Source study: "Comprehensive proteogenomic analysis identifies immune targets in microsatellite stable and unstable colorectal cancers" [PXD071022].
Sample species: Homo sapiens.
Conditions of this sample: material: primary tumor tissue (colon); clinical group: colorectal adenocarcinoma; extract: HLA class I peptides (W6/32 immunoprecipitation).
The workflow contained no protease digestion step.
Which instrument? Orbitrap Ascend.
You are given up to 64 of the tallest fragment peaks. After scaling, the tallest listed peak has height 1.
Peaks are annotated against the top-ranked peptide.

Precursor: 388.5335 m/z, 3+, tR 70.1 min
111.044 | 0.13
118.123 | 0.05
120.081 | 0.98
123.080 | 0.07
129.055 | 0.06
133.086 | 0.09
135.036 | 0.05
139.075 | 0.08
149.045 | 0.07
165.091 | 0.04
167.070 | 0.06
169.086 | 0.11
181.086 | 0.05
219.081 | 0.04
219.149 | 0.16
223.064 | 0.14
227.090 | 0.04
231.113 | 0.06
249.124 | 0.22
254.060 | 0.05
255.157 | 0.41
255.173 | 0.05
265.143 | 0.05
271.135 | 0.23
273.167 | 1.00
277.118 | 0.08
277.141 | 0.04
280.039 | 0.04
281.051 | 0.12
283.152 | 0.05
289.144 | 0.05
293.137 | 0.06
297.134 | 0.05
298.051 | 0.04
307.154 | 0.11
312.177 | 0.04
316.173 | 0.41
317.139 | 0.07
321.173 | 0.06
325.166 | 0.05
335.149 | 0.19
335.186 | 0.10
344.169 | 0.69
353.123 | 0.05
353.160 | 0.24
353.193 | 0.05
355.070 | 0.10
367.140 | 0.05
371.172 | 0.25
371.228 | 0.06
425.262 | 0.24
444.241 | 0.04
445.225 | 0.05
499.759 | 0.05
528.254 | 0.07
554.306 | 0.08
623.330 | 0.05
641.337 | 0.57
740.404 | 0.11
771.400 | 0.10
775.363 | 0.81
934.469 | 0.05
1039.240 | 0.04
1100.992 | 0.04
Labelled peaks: y3 +HRL = 425.262, y4 +E = 554.306, y5 +S = 641.337, y5^2+ = 321.173, y6 +V = 740.404, y7^2+ +F = 444.241, b2 +FE = 277.118, y5-H2O = 623.330, y8-H2O^2+ = 499.759, a2 = 249.124, immonium F = 120.081
First choice: FEFVSEHRL
ID confidence: 0.99
Mods: none
Error: +1.3 ppm
Share of listed intensity explained: 26%
Cleavages seen: 5 of 8
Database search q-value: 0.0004
Protein match: Protein SSUH2 homolog (SSUH2, Q9Y2M2)
Residues: 261-269
Measured neutral mass: 1162.579 Da
Residues whose order the peaks leave open: F1-E2, H7-L9